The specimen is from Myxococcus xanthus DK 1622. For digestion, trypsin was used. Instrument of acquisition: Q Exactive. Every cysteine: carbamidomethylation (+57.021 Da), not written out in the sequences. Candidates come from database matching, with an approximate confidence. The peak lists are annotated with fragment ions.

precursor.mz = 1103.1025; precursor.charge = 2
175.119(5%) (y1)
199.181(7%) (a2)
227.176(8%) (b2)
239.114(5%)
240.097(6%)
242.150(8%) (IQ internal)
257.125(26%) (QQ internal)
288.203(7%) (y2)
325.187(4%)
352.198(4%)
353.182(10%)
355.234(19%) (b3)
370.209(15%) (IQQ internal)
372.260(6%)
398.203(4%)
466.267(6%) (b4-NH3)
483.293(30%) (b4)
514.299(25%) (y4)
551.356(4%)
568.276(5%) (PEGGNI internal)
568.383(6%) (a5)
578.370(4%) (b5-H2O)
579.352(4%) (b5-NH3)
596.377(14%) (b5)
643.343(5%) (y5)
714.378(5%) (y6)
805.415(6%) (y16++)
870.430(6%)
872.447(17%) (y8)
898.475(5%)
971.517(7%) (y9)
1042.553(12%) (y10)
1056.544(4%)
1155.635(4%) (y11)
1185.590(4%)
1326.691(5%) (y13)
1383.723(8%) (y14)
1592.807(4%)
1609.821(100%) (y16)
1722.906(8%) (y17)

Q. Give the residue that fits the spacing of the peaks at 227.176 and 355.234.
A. The spacing comes out at 128.058. That corresponds to glutamine (Q), residue mass 128.059.

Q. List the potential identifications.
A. LIQQLPEGGNIAVSAAEPELR [almost certain]

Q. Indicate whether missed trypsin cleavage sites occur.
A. None present.

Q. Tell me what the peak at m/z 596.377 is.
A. The signal at m/z 596.377 is annotated b5: the first 5 residues (LIQQL), charge 1+.

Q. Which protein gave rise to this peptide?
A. Non-ribosomal peptide synthase/polyketide synthase (MXAN_4299, Q1D4E9), residues 1800 to 1820.

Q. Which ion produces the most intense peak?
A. mz=1609.821; ion=y16; description=the last 16 residues (PEGGNIAVSAAEPELR), charge 1+